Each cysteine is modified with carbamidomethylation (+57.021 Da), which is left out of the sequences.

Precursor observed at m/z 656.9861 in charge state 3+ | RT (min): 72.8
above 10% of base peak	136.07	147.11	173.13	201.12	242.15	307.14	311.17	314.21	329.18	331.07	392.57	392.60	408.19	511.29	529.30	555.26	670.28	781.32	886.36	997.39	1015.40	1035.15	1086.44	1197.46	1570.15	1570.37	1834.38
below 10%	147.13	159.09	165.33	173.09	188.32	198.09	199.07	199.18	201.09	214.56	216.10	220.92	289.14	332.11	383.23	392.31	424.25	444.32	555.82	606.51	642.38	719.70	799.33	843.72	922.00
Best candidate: SLQSLILQAESEDFTCK [very likely]
Theoretical neutral mass: 1967.9510 Da | Cleavages seen: 13 of 16 | Protein's organism: Schistosoma mansoni
Fragment ions: 147.11 y1; 173.09 internal-AE-CO; 173.13 a2; 198.09 internal-QS-H2O; 201.09 internal-AE; 201.12 b2; 216.10 internal-QS; 242.15 internal-LQ; 307.14 y2; 311.17 b3-H2O; 314.21 internal-SLI; 329.18 b3; 332.11 internal-SED; 408.19 y3; 511.29 b5-H2O; 529.30 b5; 555.26 y4; 642.38 b6; 670.28 y5; 781.32 y6-H2O; 799.33 y6; 886.36 y7; 997.39 y8-H2O; 1015.40 y8; 1086.44 y9; 1197.46 y10-NH3

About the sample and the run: The sample analysed here came from Schistosoma mansoni. The sample: material: esophageal fragment; time: adult, 45 days after mouse infection. Enzyme: trypsin.